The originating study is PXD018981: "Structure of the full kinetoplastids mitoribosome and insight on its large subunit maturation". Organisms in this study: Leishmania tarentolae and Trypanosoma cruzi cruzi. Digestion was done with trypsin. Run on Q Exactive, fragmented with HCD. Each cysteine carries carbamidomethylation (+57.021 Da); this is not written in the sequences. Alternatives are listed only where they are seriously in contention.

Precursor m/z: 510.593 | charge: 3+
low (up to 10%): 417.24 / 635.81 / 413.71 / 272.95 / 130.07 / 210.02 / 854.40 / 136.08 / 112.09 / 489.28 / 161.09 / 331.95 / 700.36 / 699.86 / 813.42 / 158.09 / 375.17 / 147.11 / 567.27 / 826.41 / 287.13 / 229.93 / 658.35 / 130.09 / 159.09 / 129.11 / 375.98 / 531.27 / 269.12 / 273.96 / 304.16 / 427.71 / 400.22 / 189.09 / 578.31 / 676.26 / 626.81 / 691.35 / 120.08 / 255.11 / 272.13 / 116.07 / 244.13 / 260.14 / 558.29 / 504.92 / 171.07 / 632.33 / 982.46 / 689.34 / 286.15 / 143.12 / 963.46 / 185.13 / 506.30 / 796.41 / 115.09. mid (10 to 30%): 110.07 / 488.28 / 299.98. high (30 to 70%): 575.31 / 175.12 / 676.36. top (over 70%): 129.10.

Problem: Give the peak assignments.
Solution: y5+ at 575.31, y1+ at 175.12, y6+ at 676.36, imm H at 110.07, y4+ at 488.28, y3+ at 417.24, y10++ at 635.81, b6+ at 854.40, imm R-NH3 at 112.09, int TS-CO at 161.09, y11++ M+1 at 700.36, y11++ at 699.86, y7+ at 813.42, y1-NH3+ at 158.09, b3+ at 375.17, a6+ at 826.41, y2-NH3+ at 287.13, y6-H2O+ at 658.35, imm W at 159.09, imm R at 129.11, b4+ at 531.27, y2+ at 304.16, b6++ at 427.71, y3-NH3+ at 400.22, int TS at 189.09, y9++ at 578.31, y10-H2O++ at 626.81, y11-NH3++ at 691.35, int KD at 244.13, b2+ at 260.14, y5-NH3+ at 558.29, precursor-NH3+++ at 504.92, int TS-H2O at 171.07, y8-NH3+ at 982.46, y2-H2O+ at 286.15, int AL at 185.13

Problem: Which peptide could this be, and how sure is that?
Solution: MKDRWHTSALER
Est. probability: 99%
Runners-up: none in contention

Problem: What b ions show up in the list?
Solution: b2, b3, b4 and b6.

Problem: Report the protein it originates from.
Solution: Enoyl-CoA hydratase/isomerase domain-containing protein (LtaPh_3633800, A0A640KUU3, Leishmania tarentolae), residues 502 to 513.

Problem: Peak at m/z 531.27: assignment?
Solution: m/z 531.27 is due to b4+, that is, the first 4 residues (MKDR), charge 1+.